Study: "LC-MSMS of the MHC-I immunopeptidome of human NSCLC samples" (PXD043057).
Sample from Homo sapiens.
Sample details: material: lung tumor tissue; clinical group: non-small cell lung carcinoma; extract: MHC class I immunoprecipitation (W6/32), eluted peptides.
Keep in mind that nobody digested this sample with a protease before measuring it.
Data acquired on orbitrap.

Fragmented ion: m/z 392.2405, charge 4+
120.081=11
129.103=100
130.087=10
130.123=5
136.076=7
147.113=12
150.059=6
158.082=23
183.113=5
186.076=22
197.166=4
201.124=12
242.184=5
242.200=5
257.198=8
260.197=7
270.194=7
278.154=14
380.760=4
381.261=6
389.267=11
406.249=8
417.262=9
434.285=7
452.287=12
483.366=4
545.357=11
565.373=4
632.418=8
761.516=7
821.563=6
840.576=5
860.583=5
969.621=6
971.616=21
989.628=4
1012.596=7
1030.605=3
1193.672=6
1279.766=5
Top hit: RLFKIDKEYLLK (secure)
Calculated monoisotopic mass: 1564.9341 Da
Share of listed intensity explained: 49%
Bond coverage: 7 of 11
Source protein: Diamine acetyltransferase 1 (SAT1, P21673)
Taxon: Homo sapiens
Peaks accounted for: y1 147.113, y2 260.197, b2 270.194, b3 417.262, b4 545.357, b8 1030.605, b9 1193.672, y1-H2O 129.103, y1-NH3 130.087, b8-H2O 1012.596, a2 242.200, a3 389.267, immonium F 120.081, immonium Y 136.076